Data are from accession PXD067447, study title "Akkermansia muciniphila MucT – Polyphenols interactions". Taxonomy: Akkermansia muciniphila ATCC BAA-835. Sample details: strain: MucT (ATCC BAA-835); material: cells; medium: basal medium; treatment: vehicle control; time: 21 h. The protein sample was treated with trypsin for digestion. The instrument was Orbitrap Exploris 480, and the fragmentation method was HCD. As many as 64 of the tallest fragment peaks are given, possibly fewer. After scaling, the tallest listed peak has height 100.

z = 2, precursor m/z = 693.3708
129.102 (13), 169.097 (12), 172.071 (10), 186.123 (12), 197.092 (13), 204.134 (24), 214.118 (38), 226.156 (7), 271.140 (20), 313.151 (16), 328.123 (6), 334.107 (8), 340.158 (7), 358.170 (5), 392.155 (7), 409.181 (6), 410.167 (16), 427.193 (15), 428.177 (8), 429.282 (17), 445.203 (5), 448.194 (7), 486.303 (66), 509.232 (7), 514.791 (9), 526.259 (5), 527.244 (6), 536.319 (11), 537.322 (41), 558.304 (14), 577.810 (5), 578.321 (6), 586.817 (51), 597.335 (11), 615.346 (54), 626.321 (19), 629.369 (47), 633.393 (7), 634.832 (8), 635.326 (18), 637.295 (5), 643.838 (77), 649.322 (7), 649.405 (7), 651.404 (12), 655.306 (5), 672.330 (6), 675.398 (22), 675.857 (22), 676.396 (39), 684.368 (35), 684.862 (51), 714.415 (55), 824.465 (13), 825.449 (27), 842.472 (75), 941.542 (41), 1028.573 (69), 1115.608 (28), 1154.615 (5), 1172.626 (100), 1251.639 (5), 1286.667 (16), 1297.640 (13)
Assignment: VNGSSVQVEGPKGK
Probability: 99%
Modifications: none
Molecular formula: C58H100N18O21
Calculated monoisotopic mass: 1384.7310 Da
Backbone bonds with an ion: 11 of 13
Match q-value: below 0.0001
From protein: Large ribosomal subunit protein uL6 (rplF, B2UQM5)
Residues: 19-32
Protein's organism: Akkermansia muciniphila
Order not shown by the fragments: P11-K12, G13-K14
Peak assignments: 1172.626 = y(12), 643.838 = y(13)^2+, 842.472 = y(8), 1028.573 = y(10), 486.303 = y(5), 714.415 = y(7), 615.346 = y(6), 586.817 = y(12)^2+, 684.862 = precursor-NH3^2+, 941.542 = y(9), 214.118 = b(2), 684.368 = precursor-H2O^2+, 1115.608 = y(11), 825.449 = y(8)-NH3, 204.134 = y(2), 271.140 = b(3), 635.326 = y(13)-NH3^2+, 429.282 = y(4), 1286.667 = y(13), 427.193 = b(5)-H2O, 558.304 = y(11)^2+, 824.465 = y(8)-H2O, 197.092 = b(2)-NH3, 129.102 = y(1)-H2O, 186.123 = a(2), 597.335 = y(6)-H2O, 172.071 = int(NG), 514.791 = y(10)^2+, 428.177 = b(5)-NH3, 634.832 = y(13)-H2O^2+, 226.156 = int(PK), 340.158 = b(4)-H2O, 672.330 = b(7), 527.244 = b(6)-NH3, 577.810 = y(12)-H2O^2+, 358.170 = b(4), 1154.615 = y(12)-H2O, 655.306 = b(7)-NH3, 526.259 = b(6)-H2O, 445.203 = b(5)